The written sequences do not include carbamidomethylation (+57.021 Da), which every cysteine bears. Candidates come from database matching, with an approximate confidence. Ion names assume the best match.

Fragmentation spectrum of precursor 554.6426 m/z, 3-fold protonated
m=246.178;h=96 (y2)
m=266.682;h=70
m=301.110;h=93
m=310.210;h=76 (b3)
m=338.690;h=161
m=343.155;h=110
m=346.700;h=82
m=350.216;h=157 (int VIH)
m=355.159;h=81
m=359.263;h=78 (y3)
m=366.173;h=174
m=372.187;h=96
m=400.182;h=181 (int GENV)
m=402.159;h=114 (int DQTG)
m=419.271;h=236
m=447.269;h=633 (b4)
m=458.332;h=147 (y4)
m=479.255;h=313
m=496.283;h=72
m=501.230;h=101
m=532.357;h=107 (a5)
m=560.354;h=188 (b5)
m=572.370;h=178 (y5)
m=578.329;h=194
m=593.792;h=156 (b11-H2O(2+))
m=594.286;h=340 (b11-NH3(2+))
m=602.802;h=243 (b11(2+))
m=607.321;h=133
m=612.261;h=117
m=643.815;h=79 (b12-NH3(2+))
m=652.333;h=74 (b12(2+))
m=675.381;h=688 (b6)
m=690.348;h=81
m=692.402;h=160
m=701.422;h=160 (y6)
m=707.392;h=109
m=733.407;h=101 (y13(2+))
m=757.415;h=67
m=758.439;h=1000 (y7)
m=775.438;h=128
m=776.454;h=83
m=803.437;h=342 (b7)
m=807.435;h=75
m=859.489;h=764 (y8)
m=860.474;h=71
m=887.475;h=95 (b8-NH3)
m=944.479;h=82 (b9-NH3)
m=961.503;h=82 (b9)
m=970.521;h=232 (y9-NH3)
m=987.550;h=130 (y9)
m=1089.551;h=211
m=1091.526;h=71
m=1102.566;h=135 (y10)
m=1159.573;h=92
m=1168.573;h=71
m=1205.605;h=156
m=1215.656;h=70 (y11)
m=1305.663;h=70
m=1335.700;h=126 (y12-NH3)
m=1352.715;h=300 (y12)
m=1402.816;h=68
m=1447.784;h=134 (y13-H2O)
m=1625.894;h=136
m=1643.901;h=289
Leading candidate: PVIHIDQTGENVIVK (confidence 99%)
Calculated monoisotopic mass: 1660.9148 Da
Error: -5.3 ppm
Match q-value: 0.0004
Source protein: Amine oxidase [flavin-containing] B (Maob, Q8BW75)
Position in protein: 234-248
Organism: Mus musculus
Precursor neutral mass: 1660.906 Da

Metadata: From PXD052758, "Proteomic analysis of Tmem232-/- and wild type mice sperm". The sample was obtained from Mus musculus. Peptides were produced with trypsin as the protease. Analysis was carried out on timsTOF Pro. Processing: isotope clusters collapsed and converted to charge 1; other peaks left as measured.